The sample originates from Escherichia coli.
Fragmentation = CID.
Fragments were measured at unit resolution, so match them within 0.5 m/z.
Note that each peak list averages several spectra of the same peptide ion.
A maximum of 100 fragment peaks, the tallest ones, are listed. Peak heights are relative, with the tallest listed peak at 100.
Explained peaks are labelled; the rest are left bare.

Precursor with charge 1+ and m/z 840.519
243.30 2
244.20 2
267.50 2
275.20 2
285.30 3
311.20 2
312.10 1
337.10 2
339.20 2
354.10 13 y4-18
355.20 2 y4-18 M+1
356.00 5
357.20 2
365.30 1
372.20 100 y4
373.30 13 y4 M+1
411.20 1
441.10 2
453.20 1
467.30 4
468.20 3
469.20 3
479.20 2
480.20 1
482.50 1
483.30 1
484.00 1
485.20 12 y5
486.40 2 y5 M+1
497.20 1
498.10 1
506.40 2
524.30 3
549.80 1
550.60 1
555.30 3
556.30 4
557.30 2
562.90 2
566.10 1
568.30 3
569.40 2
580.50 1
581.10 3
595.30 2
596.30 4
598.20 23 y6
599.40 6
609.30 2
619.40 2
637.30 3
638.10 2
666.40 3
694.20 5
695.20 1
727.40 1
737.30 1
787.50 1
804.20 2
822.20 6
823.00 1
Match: LEILPAGK
Certainty: 0.99
Mods: none | Elemental formula: C39H69N9O11 | Backbone bonds with an ion: 3 of 7 | Protein: Tail-specific protease (prc, P23865) | Position in protein: 317-324 | Order not fixed by the main ion series: L1-E2, P5-K8